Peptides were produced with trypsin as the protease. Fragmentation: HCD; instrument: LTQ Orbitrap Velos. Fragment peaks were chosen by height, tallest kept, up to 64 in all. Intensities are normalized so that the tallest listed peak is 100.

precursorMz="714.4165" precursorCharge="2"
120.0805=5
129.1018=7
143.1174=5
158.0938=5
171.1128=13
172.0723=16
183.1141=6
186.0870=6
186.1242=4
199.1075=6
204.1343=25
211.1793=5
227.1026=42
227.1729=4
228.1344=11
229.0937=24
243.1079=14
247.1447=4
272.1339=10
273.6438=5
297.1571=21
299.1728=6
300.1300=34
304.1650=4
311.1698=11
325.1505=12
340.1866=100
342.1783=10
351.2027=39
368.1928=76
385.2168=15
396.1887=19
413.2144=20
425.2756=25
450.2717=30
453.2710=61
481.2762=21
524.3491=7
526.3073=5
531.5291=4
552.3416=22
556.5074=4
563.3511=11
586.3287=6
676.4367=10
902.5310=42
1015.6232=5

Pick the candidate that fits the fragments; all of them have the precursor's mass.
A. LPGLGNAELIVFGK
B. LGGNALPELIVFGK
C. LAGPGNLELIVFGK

B; LGGNALPELIVFGK.

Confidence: 99%
Peak identities: 120.0805 Imm-F, 129.1018 y1-H2O, 143.1174 a2, 171.1128 b2, 186.1242 y2-H2O, 204.1343 y2, 228.1344 b3, 229.0937 int. GGN, 243.1079 int. GNA, 299.1728 int. NAL, 300.1300 int. GGNA, 304.1650 int. VFG, 325.1505 b4-NH3, 340.1866 int. LPE, 342.1783 b4, 351.2027 y3, 385.2168 a5, 396.1887 b5-NH3, 413.2144 b5, 450.2717 y4, 453.2710 int. LPEL, 552.3416 int. PELIV, 563.3511 y5, 676.4367 y6, 902.5310 y8, 1015.6232 y9